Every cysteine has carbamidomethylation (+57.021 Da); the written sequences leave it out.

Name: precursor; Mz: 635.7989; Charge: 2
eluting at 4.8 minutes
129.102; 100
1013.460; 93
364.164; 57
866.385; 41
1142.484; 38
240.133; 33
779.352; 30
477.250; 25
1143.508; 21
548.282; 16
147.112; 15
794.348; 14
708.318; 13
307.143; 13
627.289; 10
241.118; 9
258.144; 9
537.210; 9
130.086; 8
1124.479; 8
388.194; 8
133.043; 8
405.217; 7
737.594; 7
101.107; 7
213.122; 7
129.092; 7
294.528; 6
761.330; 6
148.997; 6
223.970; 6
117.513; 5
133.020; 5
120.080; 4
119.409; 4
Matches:
  KEFSACAIGCK	99%
Modifications: only the fixed ones
Error: -1.0 ppm
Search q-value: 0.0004
Residues the ladder does not order: none
Peak assignments: 147.11 is y1, 307.14 is y2, 364.16 is y3, 477.25 is y4, 548.28 is y5, 708.32 is y6, 779.35 is y7, 866.39 is y8, 1013.46 is y9, 1142.48 is y10, 258.14 is b2, 405.22 is b3, 794.35 is b7, 1124.48 is b10, 129.10 is y1-18, 130.09 is y1-17, 240.13 is b2-18, 241.12 is b2-17, 101.11 is a1, 627.29 is prec-17(2+), 120.08 is imm. F, 133.04 is imm. C(cam)

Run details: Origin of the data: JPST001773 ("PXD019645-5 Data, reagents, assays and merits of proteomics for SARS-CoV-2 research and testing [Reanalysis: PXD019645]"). Proteolysis: trypsin. Source instrument: Orbitrap Fusion Lumos.